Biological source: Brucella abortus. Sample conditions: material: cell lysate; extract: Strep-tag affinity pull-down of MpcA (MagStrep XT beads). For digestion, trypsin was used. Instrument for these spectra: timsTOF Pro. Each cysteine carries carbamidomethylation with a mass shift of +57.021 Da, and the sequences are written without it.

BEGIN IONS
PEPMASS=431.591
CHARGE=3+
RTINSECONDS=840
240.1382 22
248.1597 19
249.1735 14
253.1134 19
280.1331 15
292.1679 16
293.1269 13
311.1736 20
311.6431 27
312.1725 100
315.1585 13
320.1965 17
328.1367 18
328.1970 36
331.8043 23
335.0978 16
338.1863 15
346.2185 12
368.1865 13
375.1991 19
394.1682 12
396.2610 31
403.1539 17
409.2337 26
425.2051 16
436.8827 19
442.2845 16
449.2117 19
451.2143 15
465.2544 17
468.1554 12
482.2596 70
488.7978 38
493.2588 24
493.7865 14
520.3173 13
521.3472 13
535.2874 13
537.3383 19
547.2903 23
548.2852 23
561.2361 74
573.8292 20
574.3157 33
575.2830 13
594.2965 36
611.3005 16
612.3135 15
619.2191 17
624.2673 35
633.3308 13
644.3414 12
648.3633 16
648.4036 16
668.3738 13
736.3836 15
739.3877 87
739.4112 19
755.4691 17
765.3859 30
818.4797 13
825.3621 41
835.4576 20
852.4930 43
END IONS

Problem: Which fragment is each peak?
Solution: 248.1597: y2+, 311.1736: b3-NH3+, 328.1970: b3+, 482.2596: y4+, 537.3383: b5-NH3+, 573.8292: b10++, 574.3157: y10-NH3++, 611.3005: y5+, 739.3877: y6+, 835.4576: y7-NH3+

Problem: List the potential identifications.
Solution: KQALIKEYATK (99%)

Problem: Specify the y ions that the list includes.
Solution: y2, y4, y5 and y6.

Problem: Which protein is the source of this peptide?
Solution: Small ribosomal subunit protein uS15 (rpsO, P0C0Z5), residues 8 to 18.

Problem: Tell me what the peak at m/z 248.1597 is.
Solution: m/z 248.1597 = y2+; the last 2 residues (TK), charge 1+.